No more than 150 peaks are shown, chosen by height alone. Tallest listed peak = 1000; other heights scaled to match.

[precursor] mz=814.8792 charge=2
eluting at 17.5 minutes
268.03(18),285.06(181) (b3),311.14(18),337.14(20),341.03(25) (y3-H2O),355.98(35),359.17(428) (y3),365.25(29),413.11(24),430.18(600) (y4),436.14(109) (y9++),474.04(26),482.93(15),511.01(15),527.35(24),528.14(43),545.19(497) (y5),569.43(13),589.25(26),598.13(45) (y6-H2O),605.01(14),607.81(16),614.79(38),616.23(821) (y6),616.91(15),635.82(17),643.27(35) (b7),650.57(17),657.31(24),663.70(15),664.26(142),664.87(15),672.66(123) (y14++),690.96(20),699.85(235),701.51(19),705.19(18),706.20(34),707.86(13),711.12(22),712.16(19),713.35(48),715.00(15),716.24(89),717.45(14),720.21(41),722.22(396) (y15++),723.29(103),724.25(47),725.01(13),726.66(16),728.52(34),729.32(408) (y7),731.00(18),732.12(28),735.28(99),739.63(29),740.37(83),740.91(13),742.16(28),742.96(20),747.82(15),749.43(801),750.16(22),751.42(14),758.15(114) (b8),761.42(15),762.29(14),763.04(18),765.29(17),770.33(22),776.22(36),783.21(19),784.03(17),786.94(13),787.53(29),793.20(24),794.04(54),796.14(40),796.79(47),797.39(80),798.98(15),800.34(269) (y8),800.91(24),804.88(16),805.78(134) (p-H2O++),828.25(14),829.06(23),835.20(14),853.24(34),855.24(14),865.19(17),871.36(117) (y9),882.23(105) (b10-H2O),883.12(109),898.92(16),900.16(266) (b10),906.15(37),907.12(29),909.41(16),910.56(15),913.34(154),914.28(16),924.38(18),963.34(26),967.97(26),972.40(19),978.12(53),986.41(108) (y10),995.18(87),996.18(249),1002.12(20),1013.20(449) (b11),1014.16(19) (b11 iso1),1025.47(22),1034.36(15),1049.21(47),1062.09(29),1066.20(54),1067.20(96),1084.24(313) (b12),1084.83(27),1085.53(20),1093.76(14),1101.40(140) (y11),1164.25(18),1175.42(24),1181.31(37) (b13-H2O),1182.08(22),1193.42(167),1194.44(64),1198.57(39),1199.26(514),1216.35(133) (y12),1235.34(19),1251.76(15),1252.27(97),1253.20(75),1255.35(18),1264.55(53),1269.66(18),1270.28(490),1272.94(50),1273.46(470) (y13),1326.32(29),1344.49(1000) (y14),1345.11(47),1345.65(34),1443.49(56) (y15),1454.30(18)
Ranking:
1. NAVAGDDDAALADAPSR (near certain)
Mods: none
Elemental formula: C65H105N21O28
Monoisotopic mass: 1627.7438 Da
Intensity explained: 54%
Bond coverage: 13 of 16
Source protein: Probable glycine dehydrogenase (decarboxylating) subunit 2 (gcvPB, Q9HPK0)
Position in protein: 434-450
Neutral mass: 1627.744 Da
Termini: one end was not made by the enzyme
Stretches of unproven order: N1-A2, P15-R17

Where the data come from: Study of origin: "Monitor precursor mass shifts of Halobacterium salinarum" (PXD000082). The study covers Halobacterium salinarum and Homo sapiens. Conditions of this sample: strain: NRC-1; material: gas vesicle-depleted cell lysate; medium: complex Halobacterium medium with trace metals (CM+). Protein cleavage by trypsin. Mass spectrometer LTQ Orbitrap, fragmentation CID. Low-resolution MS/MS; allow 0.5 m/z on fragment masses.